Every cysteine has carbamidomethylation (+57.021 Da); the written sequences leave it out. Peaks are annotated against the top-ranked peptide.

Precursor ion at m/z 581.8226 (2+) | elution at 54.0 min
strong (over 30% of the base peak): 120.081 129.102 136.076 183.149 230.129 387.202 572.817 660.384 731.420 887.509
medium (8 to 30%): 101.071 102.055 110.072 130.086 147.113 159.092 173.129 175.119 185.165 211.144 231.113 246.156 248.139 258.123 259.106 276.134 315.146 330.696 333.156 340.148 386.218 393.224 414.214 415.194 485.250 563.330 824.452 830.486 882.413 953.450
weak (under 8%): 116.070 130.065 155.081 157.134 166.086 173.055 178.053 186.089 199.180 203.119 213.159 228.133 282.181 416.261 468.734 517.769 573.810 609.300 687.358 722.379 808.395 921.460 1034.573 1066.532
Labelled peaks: 175.119: y1 +R | 246.156: y2 +A | 416.261: y4 +AV | 563.330: y5 +F | 660.384: y6 +P | 330.696: y6²⁺ | 731.420: y7 +A | 830.486: y8 +V | 887.509: y9 +G | 1034.573: y10 +F | 276.134: b2 +QF | 333.156: b3 +G | 258.123: b2-H2O | 259.106: b2-NH3 | 315.146: b3-H2O | 414.214: b4-H2O | 415.194: b4-NH3 | 485.250: b5-H2O | 101.071: a1 | 248.139: a2 | 572.817: p-H2O²⁺ | 228.133: int. GVA | 387.202: int. APFA | 120.081: immonium F
Top candidate: QFGVAPFAVAR (confidence 0.99)
Modifications: none
Precursor mass error: +1.0 ppm
Explained intensity: 54%
Cleavages seen: 9 of 10
From protein: Collagen type VI alpha 3 chain (COL6A3, A0ABI7X184)
Protein positions: 1155-1165
Protein's organism: Felis catus
Measured neutral mass: 1161.631 Da
Order not shown by the fragments: A8-V9

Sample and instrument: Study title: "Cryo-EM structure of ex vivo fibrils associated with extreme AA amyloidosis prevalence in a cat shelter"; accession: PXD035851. Sample organism: Felis catus. The sample: strain: domestic short hair; material: kidney; health: AA amyloidosis with renal failure; setting: animal shelter. Digestion was done with trypsin. Measured on Q Exactive (HCD).